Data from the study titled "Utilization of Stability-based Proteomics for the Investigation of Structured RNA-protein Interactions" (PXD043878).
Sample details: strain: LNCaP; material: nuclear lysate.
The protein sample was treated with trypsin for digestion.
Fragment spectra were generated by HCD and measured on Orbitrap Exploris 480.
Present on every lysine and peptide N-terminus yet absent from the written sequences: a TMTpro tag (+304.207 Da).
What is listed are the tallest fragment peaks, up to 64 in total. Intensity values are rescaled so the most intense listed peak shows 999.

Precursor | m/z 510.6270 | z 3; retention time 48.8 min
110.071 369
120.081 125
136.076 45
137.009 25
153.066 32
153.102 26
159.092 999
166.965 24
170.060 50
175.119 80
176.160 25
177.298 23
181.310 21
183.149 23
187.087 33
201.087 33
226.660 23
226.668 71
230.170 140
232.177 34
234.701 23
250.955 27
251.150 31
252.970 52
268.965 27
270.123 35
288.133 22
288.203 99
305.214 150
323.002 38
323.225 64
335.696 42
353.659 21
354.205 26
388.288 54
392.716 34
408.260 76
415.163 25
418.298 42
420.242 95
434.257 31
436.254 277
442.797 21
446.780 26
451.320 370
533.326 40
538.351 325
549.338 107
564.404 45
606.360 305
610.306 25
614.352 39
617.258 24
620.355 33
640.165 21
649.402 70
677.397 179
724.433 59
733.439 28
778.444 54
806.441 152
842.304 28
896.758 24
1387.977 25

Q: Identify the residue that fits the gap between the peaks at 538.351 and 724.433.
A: The step is 186.082; tryptophan (W) has residue mass 186.079 and matches it.

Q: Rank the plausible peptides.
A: MLGAEWSK, very strong

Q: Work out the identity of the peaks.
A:
ion	m/z
Imm-W	159.092
int AE	201.087
whole tag	305.214
y3-NH3++	354.205
a1	408.260
b1	436.254
y1	451.320
y2	538.351
b2	549.338
b3	606.360
a4	649.402
b4	677.397
y3	724.433
a5	778.444
b5	806.441